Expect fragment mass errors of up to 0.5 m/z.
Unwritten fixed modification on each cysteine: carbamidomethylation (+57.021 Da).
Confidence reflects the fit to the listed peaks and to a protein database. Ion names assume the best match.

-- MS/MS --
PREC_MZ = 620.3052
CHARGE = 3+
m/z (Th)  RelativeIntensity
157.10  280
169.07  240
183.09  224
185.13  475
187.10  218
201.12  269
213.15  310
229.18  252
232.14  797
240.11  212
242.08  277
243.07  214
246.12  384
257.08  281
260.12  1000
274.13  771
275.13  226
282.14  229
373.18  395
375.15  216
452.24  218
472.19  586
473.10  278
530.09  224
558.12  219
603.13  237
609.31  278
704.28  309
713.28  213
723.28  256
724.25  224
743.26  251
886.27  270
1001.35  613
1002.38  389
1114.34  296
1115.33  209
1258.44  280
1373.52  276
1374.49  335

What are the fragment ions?
* 187.10 = b3^2
* 242.08 = y2-H2O
* 246.12 = a2
* 260.12 = y2
* 274.13 = b2
* 373.18 = b3
* 375.15 = y3
* 472.19 = y4
* 558.12 = y9^2
* 609.31 = y5
* 723.28 = y6
* 743.26 = b13^2
* 886.27 = y7
* 1001.35 = y8
* 1002.38 = y8 M+1
* 1114.34 = y9
* 1115.33 = y9 M+1
* 1258.44 = y11
* 1373.52 = y12

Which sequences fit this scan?
* ICVIDSGIDYNHPDLK (confidence 0.99)